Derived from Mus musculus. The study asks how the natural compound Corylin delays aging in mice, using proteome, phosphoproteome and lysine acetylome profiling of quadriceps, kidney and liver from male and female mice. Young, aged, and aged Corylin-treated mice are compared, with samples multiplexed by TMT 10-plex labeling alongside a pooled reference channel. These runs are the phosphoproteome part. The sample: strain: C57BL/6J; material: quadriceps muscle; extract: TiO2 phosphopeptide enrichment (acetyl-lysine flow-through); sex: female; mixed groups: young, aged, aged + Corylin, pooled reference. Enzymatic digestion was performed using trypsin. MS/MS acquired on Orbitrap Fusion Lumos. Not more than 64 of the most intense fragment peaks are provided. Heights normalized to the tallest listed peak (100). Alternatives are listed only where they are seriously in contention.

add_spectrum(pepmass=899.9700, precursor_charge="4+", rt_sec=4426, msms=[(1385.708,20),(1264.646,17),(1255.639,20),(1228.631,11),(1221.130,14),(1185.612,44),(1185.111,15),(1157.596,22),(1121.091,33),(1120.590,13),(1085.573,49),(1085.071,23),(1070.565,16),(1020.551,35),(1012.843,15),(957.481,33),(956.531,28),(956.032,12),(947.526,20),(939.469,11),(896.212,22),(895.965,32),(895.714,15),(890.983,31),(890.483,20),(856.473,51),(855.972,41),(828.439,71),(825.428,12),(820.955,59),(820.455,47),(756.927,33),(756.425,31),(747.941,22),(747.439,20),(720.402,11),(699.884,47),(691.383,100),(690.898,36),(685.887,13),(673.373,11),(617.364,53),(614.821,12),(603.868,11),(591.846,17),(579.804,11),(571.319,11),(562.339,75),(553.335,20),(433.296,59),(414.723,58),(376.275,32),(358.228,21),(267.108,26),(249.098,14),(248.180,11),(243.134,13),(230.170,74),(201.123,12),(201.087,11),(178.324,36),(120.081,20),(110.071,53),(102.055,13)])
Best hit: (+229.16)-QID(-18.01)QEK(+229.16)SELQASLEEAEASLEHEEGK(+229.16) (weak, 50%) or (+229.16)-QIDQE(-18.01)K(+229.16)SELQASLEEAEASLEHEEGK(+229.16) (very weak, 30%) or (+229.16)-QIDQEK(+229.16)S(-18.01)ELQASLEEAEASLEHEEGK(+229.16) (very weak, 5%)
The peaks do not settle the modification site.
Taxon: Mus musculus
Neutral mass: 3595.851 Da
Explained peaks (top candidate):
ion	m/z
imm E	102.055
imm H	110.071
int. EA	201.087
int. SL	201.123
tag ion	230.170
int. EL	243.134
int. EH-H2O	249.098
int. EH	267.108
b1	358.228
y1	376.275
y5²⁺	414.723
y2	433.296
y3	562.339
b6²⁺	591.846
y9²⁺	614.821
y4-H2O	673.373
y4	691.383
b8²⁺	699.884
b9²⁺	756.425
b9²⁺ M+1	756.927
b10²⁺	820.455
b10²⁺ M+1	820.955
b5	825.428
y5	828.439
b11²⁺	855.972
b11²⁺ M+1	856.473
b12-H2O²⁺	890.483
b12-NH3²⁺	890.983
precursor-NH3⁴⁺	895.714
precursor-NH3⁴⁺ M+1	895.965
precursor-NH3⁴⁺ M+2	896.212
y6-H2O	939.469
b13-NH3²⁺	947.526
b13²⁺	956.032
y6	957.481
b14²⁺	1020.551
y7	1070.565
b15²⁺	1085.071
b15²⁺ M+1	1085.573
b16²⁺	1120.590
b16²⁺ M+1	1121.091
y8	1157.596
b17²⁺	1185.111
y9	1228.631
b19-NH3²⁺	1255.639